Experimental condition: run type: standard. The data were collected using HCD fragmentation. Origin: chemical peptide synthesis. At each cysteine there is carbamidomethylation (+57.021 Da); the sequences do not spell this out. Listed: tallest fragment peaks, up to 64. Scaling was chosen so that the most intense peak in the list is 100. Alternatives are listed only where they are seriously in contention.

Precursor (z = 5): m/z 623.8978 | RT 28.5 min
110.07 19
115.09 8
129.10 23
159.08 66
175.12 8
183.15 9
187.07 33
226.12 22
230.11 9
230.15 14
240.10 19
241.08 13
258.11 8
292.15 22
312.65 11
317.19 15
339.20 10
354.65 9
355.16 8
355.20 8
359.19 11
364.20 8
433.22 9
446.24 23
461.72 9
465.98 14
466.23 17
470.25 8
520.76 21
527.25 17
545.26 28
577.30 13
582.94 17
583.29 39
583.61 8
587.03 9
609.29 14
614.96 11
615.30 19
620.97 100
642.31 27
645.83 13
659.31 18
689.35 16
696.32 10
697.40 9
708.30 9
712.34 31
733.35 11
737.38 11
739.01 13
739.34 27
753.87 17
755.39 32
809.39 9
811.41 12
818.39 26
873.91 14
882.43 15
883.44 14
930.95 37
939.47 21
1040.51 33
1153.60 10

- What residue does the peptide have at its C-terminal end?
  Arginine, written R.

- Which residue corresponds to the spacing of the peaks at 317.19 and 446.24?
  gap=129.05; residue=glutamate (E); residue mass=129.04

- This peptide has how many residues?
  Its length is 28 residues.

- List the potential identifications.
  DATKEPLQQEDPQEESHLTGAVEHEAAR
Confidence: very strong, 99%

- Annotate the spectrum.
  110.07: imm. H
159.08: a2
175.12: y1
187.07: b2
226.12: internal-PQ
230.11: internal-TGA
230.15: internal-TK
240.10: internal-QE-H2O
258.11: internal-QE
292.15: y5++
312.65: b6-H2O++
317.19: y3
339.20: internal-PLQ
355.16: internal-PQE
355.20: internal-KEP
359.19: internal-TKE
433.22: b8-H2O++
446.24: y4
461.72: y9-NH3++
520.76: y10++
527.25: b5-H2O
545.26: b5
577.30: y11++
583.29: y5
620.97: y17+++
642.31: b6
645.83: y12++
659.31: y18+++
689.35: y13++
708.30: internal-PQEESH
712.34: y6
737.38: b7-H2O
753.87: y14++
755.39: b7
809.39: y15-H2O++
811.41: y7
818.39: y15++
873.91: y16-NH3++
883.44: b8
930.95: y17++
939.47: y9
1040.51: y10
1153.60: y11

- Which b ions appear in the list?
  b2, b5, b6, b7 and b8.

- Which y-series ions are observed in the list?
  y1, y3, y4, y5, y6, y7, y9, y10, y11, y12, y13, y14, y15, y17 and y18.

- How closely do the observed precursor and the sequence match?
  The deviation from the calculated m/z of 623.8971 is +1.2 ppm.

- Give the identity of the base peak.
  Ion y17+++ is the peak at m/z 620.97: the last 17 residues (PQEESHLTGAVEHEAAR), charge 3+.